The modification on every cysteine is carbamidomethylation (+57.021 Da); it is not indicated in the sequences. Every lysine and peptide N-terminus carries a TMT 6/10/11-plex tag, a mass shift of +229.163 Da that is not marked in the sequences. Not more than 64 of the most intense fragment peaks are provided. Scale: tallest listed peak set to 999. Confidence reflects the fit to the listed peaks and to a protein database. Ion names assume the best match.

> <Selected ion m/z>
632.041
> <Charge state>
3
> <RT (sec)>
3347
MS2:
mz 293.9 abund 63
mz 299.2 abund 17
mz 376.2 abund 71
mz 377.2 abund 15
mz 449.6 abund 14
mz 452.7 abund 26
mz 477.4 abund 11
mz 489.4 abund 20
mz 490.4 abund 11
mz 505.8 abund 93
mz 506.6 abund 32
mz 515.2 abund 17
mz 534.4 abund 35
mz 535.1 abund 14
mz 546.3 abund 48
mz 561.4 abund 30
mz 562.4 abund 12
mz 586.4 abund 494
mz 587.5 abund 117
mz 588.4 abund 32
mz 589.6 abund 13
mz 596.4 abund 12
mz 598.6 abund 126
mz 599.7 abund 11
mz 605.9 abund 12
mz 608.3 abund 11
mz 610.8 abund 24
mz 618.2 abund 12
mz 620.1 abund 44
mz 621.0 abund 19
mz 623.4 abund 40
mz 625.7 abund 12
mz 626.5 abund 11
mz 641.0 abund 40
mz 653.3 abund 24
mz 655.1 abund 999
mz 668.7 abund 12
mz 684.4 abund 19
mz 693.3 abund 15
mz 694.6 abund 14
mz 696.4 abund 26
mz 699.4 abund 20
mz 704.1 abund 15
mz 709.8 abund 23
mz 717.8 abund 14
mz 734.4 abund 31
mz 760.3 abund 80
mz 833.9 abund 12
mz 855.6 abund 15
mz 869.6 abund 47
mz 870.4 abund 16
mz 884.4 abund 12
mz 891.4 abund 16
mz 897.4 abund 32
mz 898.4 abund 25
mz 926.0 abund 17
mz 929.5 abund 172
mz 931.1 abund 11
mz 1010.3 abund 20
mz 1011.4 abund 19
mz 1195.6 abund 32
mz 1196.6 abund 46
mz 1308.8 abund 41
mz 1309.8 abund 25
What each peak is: y3++ at 293.9; y1 at 376.2; y1 isotope at 377.2; b6++ at 505.8; b7++ at 534.4; y3 at 586.4; y3 isotope at 587.5; b8++ at 598.6; b9++ at 655.1; b4 at 734.4; b11++ at 760.3; b5 at 897.4; b8 at 1195.6; b9 at 1308.8; b9 isotope at 1309.8
Proposed sequence: LDEFYIGQIPLK, 99%
PTMs: only the fixed ones | Chemical formula: C85[13C]8H146N16[15N]2O23 | Intensity explained: 66% | Protein: Histone-lysine N-methyltransferase SETD1A (SETD1A, O15047) | Residues: 83-94 | Taxon: Homo sapiens

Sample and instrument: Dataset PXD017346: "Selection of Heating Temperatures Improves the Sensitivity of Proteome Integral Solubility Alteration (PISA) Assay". The sample is from Homo sapiens. Experimental condition: material: cell line lysate. Proteins were proteolysed with trypsin. Note that the data were acquired on Orbitrap Fusion with CID fragmentation. Fragments were measured at unit resolution, so match them within 0.5 m/z.